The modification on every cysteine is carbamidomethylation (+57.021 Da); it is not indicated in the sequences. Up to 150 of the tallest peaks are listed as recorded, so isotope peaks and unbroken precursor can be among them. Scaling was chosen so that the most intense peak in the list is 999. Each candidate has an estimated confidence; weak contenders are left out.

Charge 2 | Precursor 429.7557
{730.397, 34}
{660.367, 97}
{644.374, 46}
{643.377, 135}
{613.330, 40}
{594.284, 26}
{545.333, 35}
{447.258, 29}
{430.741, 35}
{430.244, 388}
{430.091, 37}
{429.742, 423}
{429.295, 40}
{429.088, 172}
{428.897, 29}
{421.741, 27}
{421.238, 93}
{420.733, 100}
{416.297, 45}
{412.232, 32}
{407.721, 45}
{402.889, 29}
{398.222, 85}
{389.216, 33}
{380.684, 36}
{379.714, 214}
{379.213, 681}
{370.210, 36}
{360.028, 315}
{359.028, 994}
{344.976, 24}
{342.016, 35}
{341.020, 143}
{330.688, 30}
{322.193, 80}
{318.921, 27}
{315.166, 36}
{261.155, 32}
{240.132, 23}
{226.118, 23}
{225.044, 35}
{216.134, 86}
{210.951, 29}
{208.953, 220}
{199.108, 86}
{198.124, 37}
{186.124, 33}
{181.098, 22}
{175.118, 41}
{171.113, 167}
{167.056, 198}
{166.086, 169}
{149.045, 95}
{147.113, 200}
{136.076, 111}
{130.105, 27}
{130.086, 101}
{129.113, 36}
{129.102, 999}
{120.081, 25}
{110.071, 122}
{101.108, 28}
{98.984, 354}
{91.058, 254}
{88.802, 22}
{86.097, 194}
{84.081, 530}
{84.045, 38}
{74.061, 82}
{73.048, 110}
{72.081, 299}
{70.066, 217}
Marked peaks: 147.113 (y1), 261.155 (y2), 447.258 (y4), 643.377 (y6), 322.193 (y6²⁺), 730.397 (y7), 216.134 (b2), 129.102 (y1-H2O), 130.086 (y1-NH3), 198.124 (b2-H2O), 199.108 (b2-NH3), 101.108 (a1), 70.066 (Imm-P), 72.081 (Imm-V), 84.081 (Imm-K-NH3), 130.105 (y1-H2O+i), 644.374 (y6+i)
Possible sequences:
- KSPVSVNK - 0.99
PTMs: none
Calculated mass: 857.4971 Da
Error: -0.3 ppm
Bonds covered: 5 of 7
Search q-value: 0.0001
Taxon: Nasonia vitripennis
Order not fixed by the main ion series: P3-V4, S5-V6

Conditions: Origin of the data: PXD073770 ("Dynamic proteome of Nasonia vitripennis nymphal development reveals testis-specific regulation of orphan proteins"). Source organism: Nasonia vitripennis. Protease: trypsin. Instrument: Q Exactive HF.